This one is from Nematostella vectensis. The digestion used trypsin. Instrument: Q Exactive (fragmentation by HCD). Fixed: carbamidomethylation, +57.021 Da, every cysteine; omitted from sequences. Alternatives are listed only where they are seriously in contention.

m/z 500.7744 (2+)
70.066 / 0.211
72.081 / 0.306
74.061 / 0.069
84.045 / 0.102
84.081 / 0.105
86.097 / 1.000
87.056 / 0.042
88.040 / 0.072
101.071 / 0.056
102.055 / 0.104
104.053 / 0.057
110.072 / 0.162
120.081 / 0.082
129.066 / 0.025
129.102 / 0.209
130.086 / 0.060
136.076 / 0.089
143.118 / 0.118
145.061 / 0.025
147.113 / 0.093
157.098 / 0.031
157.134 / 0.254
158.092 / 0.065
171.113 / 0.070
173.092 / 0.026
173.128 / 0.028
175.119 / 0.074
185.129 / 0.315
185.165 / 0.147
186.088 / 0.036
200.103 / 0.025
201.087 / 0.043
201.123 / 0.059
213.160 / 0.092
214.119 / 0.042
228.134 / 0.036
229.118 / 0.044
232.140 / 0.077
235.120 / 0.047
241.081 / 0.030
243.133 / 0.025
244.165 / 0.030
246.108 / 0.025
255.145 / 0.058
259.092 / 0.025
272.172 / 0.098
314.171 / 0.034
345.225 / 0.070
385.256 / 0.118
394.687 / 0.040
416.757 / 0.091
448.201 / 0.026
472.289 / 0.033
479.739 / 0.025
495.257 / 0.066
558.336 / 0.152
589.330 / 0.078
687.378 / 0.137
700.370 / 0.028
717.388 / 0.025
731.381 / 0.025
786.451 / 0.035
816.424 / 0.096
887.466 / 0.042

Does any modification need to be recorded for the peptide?
None to report.

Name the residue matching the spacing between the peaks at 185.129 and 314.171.
Between the peaks lies a gap of 129.042, matching glutamate (E), for which the residue mass is 129.043.

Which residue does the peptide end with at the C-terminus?
The residue is arginine (R).

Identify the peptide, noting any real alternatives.
LAEEGGVIGR (prob. 0.99)

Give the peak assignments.
175.119 [y(1)] | 232.140 [y(2)] | 345.225 [y(3)] | 558.336 [y(6)] | 687.378 [y(7)] | 816.424 [y(8)] | 887.466 [y(9)] | 185.129 [b(2)] | 314.171 [b(3)] | 158.092 [y(1)-NH3] | 157.134 [a(2)] | 129.102 [internal-GV-CO] | 143.118 [internal-IG-CO] | 157.098 [internal-GV] | 171.113 [internal-IG] | 173.092 [internal-AE-CO] | 185.165 [internal-VI-CO] | 201.087 [internal-AE] | 213.160 [internal-VI] | 214.119 [internal-GGV] | 241.081 [internal-EE-H2O] | 259.092 [internal-EE] | 72.081 [V immonium] | 84.045 [E-H2O immonium] | 86.097 [L/I immonium] | 102.055 [E immonium]